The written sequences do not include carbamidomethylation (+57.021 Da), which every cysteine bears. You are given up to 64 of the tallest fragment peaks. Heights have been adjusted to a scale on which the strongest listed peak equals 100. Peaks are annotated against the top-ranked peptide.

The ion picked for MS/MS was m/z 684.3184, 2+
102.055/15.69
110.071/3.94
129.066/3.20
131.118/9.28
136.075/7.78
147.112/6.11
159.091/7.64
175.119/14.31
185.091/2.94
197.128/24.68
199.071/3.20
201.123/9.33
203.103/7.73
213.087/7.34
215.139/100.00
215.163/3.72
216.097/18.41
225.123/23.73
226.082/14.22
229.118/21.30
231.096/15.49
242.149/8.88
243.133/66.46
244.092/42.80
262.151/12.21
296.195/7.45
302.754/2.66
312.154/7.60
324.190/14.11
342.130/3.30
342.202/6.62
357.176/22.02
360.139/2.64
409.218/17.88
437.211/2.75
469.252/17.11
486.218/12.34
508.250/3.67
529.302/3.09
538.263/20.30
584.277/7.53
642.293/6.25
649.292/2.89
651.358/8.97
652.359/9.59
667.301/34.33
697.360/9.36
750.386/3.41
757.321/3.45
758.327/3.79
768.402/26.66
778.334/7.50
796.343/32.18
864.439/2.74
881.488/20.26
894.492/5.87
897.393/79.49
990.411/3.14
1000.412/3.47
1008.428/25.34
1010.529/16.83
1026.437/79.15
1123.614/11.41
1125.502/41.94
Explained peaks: 175.119 (y1+), 262.151 (y2+), 409.218 (y3+), 538.263 (y4+), 667.301 (y5+), 796.343 (y6+), 897.393 (y7+), 1026.437 (y8+), 1125.502 (y9+), 243.133 (b2+), 342.202 (b3+), 649.292 (y5-H2O+), 778.334 (y6-H2O+), 1008.428 (y8-H2O+), 225.123 (b2-H2O+), 324.190 (b3-H2O+), 102.055 (a1+), 215.139 (a2+), 201.123 (int VE-CO), 203.103 (int ET-CO), 213.087 (int ET-H2O), 229.118 (int VE), 231.096 (int ET), 342.130 (int ETE-H2O), 360.139 (int ETE)
Call: ELVETEEEFSR
ID confidence: almost certain
Other possibilities: none
PTMs: none | Mass error: -2.2 ppm | Explained intensity: 64% | Organism: Drosophila melanogaster | Order not shown by the fragments: E1-L2

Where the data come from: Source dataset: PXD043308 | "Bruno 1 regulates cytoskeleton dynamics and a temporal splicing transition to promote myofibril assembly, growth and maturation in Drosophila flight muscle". The origin of the sample is Drosophila melanogaster. Sample conditions: material: flight muscle. The peptides result from digestion with trypsin. How were the spectra acquired? On Q Exactive HF, using HCD.